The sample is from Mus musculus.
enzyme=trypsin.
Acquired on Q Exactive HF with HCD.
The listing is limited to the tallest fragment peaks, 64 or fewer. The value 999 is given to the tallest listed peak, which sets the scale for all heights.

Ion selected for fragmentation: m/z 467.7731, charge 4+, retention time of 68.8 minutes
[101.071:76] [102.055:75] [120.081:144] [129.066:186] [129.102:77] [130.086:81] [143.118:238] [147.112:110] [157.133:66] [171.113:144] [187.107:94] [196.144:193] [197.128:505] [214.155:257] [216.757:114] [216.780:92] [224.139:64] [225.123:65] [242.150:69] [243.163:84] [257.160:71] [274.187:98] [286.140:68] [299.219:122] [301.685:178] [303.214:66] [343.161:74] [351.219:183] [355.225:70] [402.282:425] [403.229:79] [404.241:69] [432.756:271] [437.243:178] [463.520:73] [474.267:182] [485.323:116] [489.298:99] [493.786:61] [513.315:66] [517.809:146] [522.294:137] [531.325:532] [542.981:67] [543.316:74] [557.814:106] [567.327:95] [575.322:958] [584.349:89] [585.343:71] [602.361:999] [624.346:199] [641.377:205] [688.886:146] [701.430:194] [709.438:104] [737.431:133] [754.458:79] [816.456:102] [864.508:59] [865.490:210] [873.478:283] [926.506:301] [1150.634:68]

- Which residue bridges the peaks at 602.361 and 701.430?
  A gap of 99.069 fits valine (V), residue mass 99.068.

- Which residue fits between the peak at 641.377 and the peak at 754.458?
  Between the peaks lies a gap of 113.081, matching leucine or isoleucine (L/I), for which the residue mass is 113.084.

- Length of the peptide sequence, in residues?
  18 residues in total.

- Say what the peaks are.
  147.112 y1 +K, 303.214 y2 +R, 402.282 y3 +V, 531.325 y4 +E, 602.361 y5 +A, 301.685 y5++, 701.430 y6 +V, 351.219 y6++, 816.456 y7 +D, 873.478 y8 +G, 437.243 y8++, 493.786 y9++ +L, 522.294 y10++ +G, 557.814 y11++ +A, 542.981 y16+++, 242.150 b2 +QI, 584.349 b5 +SVR, 641.377 b6 +G, 754.458 b7 +I, 129.102 y1-H2O, 130.086 y1-NH3, 513.315 y4-H2O, 257.160 y4-H2O++, 224.139 b2-H2O, 225.123 b2-NH3, 567.327 b5-NH3, 624.346 b6-NH3, 737.431 b7-NH3, 404.241 b8-H2O++, 864.508 b9-H2O, 865.490 b9-NH3, 432.756 b9-H2O++, 489.298 b10-H2O++, 517.809 b11-H2O++, 575.322 b12-H2O++, 101.071 a1, 214.155 a2, 463.520 parent-NH3++++, 129.066 int. AG, 143.118 int. GI-CO, 171.113 int. GI, 187.107 int. SV, 286.140 int. LGD, 343.161 int. GLGD, 102.055 Imm-E, 543.316 y16+++ isotope

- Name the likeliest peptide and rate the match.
  QISVRGIAGLGDVAEVRK
Probability: 99%

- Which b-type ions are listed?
  b2, b5, b6 and b7.